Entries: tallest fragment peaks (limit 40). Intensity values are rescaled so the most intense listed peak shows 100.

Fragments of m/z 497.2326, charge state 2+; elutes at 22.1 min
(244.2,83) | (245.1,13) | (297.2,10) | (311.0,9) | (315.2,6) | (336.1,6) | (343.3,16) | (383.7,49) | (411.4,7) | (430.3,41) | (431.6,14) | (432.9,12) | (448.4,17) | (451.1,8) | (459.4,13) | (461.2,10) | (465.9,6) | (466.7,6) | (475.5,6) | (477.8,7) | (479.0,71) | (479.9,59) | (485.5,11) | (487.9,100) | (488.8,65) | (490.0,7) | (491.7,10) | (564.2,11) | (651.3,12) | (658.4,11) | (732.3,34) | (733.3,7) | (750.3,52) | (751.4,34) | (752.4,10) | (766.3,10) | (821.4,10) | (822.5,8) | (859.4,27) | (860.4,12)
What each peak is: 244.2 -> y2 +PK, 343.3 -> y3 +V, 430.3 -> y4 +S, 658.4 -> y6 +DI, 821.4 -> y7 +M(+31.99), 411.4 -> y7++, 336.1 -> b3 +GDM(+31.99), 451.1 -> b4 +D, 564.2 -> b5 +I, 651.3 -> b6 +S, 750.3 -> b7 +V, 732.3 -> b7-H2O, 487.9 -> prec-H2O++
Hits:
#1 GDM(+31.99)DISVPK (confidence 90%)
Modified residues: dioxidation on M3
Error: +2.2 ppm
Cleavages seen: 6 of 8
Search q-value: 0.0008
Protein: Neuroblast differentiation-associated protein AHNAK (AHNAK, Q09666)
Precursor neutral mass: 992.451 Da
Order not fixed by the main ion series: G1-D2, P8-K9

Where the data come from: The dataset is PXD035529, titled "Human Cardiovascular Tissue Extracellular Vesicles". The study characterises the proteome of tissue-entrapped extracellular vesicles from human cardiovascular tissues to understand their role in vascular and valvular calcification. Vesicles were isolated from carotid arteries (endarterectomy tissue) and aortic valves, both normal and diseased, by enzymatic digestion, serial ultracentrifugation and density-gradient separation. Sample conditions: organism: Homo sapiens; material: carotid artery tissue extracellular vesicles. The digest was prepared with trypsin. Recorded with CID fragmentation (instrument: Orbitrap Fusion Lumos). Fragments were measured at unit resolution, so match them within 0.5 m/z.